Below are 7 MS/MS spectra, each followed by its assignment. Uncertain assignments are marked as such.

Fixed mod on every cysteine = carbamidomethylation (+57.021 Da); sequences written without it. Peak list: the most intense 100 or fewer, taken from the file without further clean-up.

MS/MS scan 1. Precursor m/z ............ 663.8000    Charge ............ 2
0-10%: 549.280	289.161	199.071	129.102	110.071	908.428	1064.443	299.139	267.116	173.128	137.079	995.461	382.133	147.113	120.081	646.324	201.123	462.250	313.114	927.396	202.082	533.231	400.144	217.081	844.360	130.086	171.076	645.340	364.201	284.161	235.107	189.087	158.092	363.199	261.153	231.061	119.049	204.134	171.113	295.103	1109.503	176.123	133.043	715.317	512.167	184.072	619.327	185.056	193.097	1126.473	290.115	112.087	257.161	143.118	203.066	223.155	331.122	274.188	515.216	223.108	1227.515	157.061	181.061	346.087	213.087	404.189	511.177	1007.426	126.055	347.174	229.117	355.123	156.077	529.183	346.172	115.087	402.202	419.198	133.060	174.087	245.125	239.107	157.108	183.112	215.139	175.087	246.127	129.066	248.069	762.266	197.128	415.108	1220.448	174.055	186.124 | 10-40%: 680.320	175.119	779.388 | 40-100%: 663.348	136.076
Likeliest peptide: ESNSEVMSGMVR picked at isotope +1 (prob. 90%)
Labelled peaks:
imm R-NH3 112.087
y1-H2O 157.108
y1-NH3 158.092
y1 175.119
y1 13C 176.123
a2 189.087
b2-H2O 199.071
b2 217.081
y2-NH3 257.161
y2 274.188
b3-H2O 313.114
b3 331.122
b4-H2O 400.144
y4 462.250
b5-H2O 529.183
y5 549.280
y6 680.320
y7 779.388
y8 908.428
y9 995.461
y10 1109.503

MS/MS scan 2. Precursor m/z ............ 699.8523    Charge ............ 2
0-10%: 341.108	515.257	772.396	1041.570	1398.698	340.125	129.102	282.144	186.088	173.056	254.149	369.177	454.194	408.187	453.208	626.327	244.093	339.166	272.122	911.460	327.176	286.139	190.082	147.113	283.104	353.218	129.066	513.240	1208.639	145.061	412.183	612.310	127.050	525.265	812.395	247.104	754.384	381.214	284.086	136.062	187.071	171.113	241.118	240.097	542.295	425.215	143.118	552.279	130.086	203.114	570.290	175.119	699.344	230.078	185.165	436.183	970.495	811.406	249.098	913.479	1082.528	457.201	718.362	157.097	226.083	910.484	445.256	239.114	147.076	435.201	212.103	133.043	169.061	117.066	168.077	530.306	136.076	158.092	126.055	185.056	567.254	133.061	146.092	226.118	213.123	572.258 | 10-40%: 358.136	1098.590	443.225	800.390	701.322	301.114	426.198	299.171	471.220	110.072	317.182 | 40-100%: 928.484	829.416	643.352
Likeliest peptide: GDQGIVGEP[+15.9949]GRP[+15.9949]GK (prob. 75%); or anything else (prob. 25%)
Labelled peaks:
y1-H2O 129.102
y1-NH3 130.086
GI-CO internal 143.118
a2 145.061
y1 147.113
VG internal 157.097
QG-CO internal 158.092
GE-H2O internal 169.061
GI internal 171.113
b2 173.056
QG internal 186.088
GE internal 187.071
DQ internal 244.093
b3-H2O 283.104
b3-NH3 284.086
VGE internal 286.139
y3-H2O 299.171
b3 301.114
y3 317.182
P[+15.9949]GR internal 327.176
b4-H2O 340.125
b4-NH3 341.108
b4 358.136
a5 443.225
b5-H2O 453.208
b5-NH3 454.194
b5 471.220
y5 530.306
a6 542.295
b6-H2O 552.279
b6 570.290
y6-NH3 626.327
y6 643.352
y7-H2O 754.384
y7 772.396
y8-H2O 811.406
y8-NH3 812.395
y8 829.416
y9-NH3 911.460
y9 928.484
y10 1041.570
b11 1082.528
y11 1098.590
y12-H2O 1208.639
prec 1398.698

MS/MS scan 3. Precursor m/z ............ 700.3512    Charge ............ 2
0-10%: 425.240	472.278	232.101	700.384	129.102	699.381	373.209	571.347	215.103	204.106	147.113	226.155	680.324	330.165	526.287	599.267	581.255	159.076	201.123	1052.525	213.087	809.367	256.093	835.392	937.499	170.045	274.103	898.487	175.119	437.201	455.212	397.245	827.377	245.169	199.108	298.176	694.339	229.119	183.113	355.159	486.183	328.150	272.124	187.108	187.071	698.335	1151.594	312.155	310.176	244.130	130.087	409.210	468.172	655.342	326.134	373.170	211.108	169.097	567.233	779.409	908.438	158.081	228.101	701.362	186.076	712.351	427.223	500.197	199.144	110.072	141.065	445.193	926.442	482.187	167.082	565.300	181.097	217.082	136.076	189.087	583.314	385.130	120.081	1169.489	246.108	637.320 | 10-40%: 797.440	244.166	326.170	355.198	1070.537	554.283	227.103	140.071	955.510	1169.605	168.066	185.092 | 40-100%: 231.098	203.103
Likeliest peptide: TEVN[+0.9840]GTPEVVEPK (prob. 99%)
Labelled peaks:
y1-H2O 129.102
y1-NH3 130.087
GT-H2O internal 141.065
y1 147.113
GT internal 159.076
TP-H2O internal 181.097
VN[+0.9840]-CO internal 187.108
TP internal 199.108
VV internal 199.144
EV-CO internal 201.123
a2 203.103
a2 13C 204.106
EV-H2O internal 211.108
b2-H2O 213.087
VN[+0.9840] internal 215.103
y2-H2O 226.155
PE internal 227.103
EV internal 229.119
b2 231.098
b2 13C 232.101
y2 244.166
y2 13C 245.169
N[+0.9840]GT-H2O internal 256.093
VN[+0.9840]G internal 272.124
N[+0.9840]GT internal 274.103
b3-H2O 312.155
PEV internal 326.170
TPE internal 328.150
b3 330.165
y3-H2O 355.198
VN[+0.9840]GT internal 373.170
y3 373.209
PEVV internal 425.240
b4 445.193
y4 472.278
PEVVE internal 554.283
y5 571.347
y7 797.440
y8 898.487
y9-H2O 937.499
y9 955.510
y10-H2O 1052.525
y10 1070.537
y11-H2O 1151.594
y11 1169.605

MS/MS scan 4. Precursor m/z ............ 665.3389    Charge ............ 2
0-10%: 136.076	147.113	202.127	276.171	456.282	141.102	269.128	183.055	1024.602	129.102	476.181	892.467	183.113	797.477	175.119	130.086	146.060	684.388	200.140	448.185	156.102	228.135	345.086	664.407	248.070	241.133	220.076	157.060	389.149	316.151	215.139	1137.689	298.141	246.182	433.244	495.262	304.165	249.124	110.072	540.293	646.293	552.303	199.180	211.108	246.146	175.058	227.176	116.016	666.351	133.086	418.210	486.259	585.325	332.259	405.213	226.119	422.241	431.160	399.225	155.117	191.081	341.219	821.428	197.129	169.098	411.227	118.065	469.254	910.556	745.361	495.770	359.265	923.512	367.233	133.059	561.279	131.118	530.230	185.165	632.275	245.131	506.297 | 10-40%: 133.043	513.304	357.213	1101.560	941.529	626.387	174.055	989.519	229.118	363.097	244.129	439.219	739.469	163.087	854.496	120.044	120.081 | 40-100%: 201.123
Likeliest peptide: DICSDILGVLD[-18.0106]K (prob. 90%)
Labelled peaks:
y1-H2O 129.102
y1-NH3 130.086
imm C(cam) 133.043
y1 147.113
IL-CO internal 199.180
a2 201.123
a2 13C 202.127
b2-H2O 211.108
CS-CO internal 220.076
y2-H2O 226.119
IL internal 227.176
b2 229.118
y2 244.129
y2 13C 245.131
CS internal 248.070
SDI-H2O internal 298.141
SDI internal 316.151
CSD-H2O internal 345.086
y3 357.213
CSD internal 363.097
b3 389.149
DILG internal 399.225
a4 448.185
y4 456.282
b4 476.181
y5 513.304
y6 626.387
y7 739.469
y8 854.496
y9-H2O 923.512
y9 941.529
y10 1101.560

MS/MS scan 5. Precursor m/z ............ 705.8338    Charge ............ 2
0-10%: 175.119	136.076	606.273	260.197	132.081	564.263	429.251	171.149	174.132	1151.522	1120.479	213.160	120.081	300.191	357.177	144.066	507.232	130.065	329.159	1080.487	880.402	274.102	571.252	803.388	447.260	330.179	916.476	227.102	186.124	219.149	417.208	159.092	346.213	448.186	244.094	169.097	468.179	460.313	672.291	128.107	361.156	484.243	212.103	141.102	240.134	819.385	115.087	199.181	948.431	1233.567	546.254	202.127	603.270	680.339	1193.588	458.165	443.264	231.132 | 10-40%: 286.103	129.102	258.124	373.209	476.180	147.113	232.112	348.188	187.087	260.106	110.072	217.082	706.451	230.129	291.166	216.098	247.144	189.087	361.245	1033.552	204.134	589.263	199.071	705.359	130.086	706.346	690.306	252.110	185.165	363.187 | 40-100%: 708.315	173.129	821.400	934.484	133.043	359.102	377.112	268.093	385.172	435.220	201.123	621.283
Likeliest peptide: DTCVLISGESGSGK picked at isotope +1 (prob. 99%)
Labelled peaks:
y1-H2O 129.102
y1-NH3 130.086
imm C(cam) 133.043
y1 147.113
IS-CO internal 173.129
IS-CO internal 13C 174.132
VL-CO internal 185.165
y2-H2O 186.124
a2 189.087
b2-H2O 199.071
IS internal 201.123
IS internal 13C 202.127
y2 204.134
VL internal 213.160
b2 217.082
CV-CO internal 232.112
CV internal 260.106
SGE internal 274.102
y3 291.166
y4-H2O 330.179
y4 348.188
b3-H2O 359.102
TCV internal 361.156
b3 377.112
y5-H2O 417.208
y5 435.220
a4 448.186
b4-H2O 458.165
b4 476.180
y6-H2O 546.254
y6 564.263
b5-H2O 571.252
b5 589.263
y7-H2O 603.270
y7 621.283
y8-H2O 690.306
y8 708.315
y9-H2O 803.388
y9 821.400
y10-H2O 916.476
y10 934.484
y11 1033.552
y12 1193.588

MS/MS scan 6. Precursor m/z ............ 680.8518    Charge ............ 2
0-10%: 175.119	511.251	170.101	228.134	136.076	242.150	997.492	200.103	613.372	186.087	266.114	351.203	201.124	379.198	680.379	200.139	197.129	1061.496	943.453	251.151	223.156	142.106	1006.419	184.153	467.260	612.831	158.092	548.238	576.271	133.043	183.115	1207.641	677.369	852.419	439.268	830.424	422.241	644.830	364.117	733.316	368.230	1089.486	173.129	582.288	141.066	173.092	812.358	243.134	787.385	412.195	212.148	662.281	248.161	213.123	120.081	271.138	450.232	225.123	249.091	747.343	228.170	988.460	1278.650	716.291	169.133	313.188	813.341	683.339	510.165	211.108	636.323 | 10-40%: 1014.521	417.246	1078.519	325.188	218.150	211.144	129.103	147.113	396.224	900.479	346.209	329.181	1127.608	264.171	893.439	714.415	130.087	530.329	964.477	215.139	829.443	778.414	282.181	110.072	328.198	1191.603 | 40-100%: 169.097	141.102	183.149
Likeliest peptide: APLNADTM[+15.9949]LAQAK picked at isotope +1 (prob. 99%)
Labelled peaks:
y1-H2O 129.103
y1-NH3 130.087
a2 141.102
a2 13C 142.106
y1 147.113
NA-CO internal 158.092
b2 169.097
b2 13C 170.101
PL-CO internal 183.149
PL-CO internal 13C 184.153
NA internal 186.087
AQ internal 200.103
y2-H2O 200.139
y2-NH3 201.124
PL internal 211.144
PL internal 13C 212.148
y2 218.150
LN internal 228.134
TM[+15.9949] internal 249.091
b3-H2O 264.171
AQA internal 271.138
b3 282.181
LAQ internal 313.188
PLN internal 325.188
y3-H2O 328.198
y3-NH3 329.181
y3 346.209
DTM[+15.9949] internal 364.117
a4 368.230
b4-NH3 379.198
b4 396.224
y4 417.246
a5 439.268
b5-NH3 450.232
b5 467.260
PLNAD internal 511.251
y5 530.329
b6 582.288
y12-CH4SO²⁺ 612.831
y12-NH3²⁺ 636.323
y12²⁺ 644.830
y6 677.369
b7 683.339
y7-CH4SO 714.415
y7 778.414
b8-H2O 812.358
b8-NH3 813.341
y8-CH4SO 829.443
y8 893.439
y9-CH4SO 900.479
b9 943.453
y9 964.477
y10-CH4SO 1014.521
y10-NH3 1061.496
y10 1078.519
y11-CH4SO 1127.608
y11 1191.603

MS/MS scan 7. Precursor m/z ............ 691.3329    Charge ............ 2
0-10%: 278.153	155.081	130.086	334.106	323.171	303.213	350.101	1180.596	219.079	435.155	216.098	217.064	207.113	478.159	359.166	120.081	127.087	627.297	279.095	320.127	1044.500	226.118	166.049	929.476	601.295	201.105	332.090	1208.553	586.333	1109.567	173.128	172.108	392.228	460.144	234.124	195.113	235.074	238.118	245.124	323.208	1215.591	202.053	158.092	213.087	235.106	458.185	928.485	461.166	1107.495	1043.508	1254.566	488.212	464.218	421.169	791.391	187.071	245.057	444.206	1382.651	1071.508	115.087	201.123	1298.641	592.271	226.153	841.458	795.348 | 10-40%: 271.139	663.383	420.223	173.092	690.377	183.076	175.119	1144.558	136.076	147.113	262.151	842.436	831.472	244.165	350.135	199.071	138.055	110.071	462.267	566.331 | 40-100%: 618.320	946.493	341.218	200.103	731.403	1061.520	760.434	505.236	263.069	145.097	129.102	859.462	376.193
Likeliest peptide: TAM[+15.9949]DSQILENSR picked at isotope +1 (prob. 90%)
Labelled peaks:
a2 145.097
b2-H2O 155.081
y1-NH3 158.092
b2 173.092
y1 175.119
SQ internal 216.098
AM[+15.9949] internal 219.079
M[+15.9949]D-CO internal 235.074
y2-NH3 245.124
y2 262.151
M[+15.9949]D internal 263.069
b3 320.127
M[+15.9949]DS-H2O internal 332.090
AM[+15.9949]D internal 334.106
M[+15.9949]DS internal 350.101
y3-NH3 359.166
y3 376.193
b4 435.155
DSQI internal 444.206
b5-CH4SO 458.185
M[+15.9949]DSQ internal 478.159
y4-NH3 488.212
y4 505.236
y5-NH3 601.295
y5 618.320
y6 731.403
y7-H2O 841.458
y7-NH3 842.436
y7 859.462
y8-H2O 928.485
y8-NH3 929.476
y8 946.493
y9-H2O 1043.508
y9-NH3 1044.500
y9 1061.520
y10-CH4SO 1144.558
y10 1208.553
y11-CH4SO 1215.591

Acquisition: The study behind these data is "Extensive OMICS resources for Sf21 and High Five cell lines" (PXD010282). The study's record names Spodoptera frugiperda and Trichoplusia ni. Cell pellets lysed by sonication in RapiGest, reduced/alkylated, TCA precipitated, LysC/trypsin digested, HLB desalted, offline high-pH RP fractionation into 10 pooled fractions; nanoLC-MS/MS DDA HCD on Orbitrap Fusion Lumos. Enzyme used for proteolysis: trypsin. Peaks come from MaxQuant's processed lists, in which most multiply charged fragments are given as 1+.